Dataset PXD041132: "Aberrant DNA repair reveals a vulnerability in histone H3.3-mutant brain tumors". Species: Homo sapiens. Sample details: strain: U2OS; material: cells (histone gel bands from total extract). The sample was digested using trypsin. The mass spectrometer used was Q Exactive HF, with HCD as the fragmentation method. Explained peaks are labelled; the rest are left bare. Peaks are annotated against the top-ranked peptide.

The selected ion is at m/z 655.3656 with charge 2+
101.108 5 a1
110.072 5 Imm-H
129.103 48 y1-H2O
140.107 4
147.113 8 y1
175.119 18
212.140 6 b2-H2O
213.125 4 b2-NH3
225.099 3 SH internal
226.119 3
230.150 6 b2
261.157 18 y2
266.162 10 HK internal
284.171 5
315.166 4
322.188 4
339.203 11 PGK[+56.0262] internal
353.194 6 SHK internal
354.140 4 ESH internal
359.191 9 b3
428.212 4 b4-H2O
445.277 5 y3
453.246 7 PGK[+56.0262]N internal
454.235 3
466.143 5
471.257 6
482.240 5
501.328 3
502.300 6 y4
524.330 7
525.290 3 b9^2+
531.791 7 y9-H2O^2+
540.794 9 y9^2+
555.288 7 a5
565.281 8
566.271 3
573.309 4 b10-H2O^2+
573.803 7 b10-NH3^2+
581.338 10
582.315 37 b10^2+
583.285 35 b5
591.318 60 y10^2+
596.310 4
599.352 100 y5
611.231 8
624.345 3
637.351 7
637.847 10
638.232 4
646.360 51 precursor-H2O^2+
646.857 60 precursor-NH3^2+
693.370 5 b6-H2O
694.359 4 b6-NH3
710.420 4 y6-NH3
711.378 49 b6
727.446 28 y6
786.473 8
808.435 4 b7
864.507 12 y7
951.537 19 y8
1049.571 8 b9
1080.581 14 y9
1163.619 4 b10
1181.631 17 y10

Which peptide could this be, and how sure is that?
KTESHKPGK[+56.0262]NK
Est. probability: 0.90

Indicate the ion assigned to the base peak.
The annotation at m/z 599.352 is y5, which stands for the last 5 residues (PGKNK), charge 1+.

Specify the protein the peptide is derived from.
Histone H2A type 2-B (H2AC21, Q8IUE6), residues 120 to 130.

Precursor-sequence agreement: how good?
Calc. m/z 655.3648, error +1.3 ppm.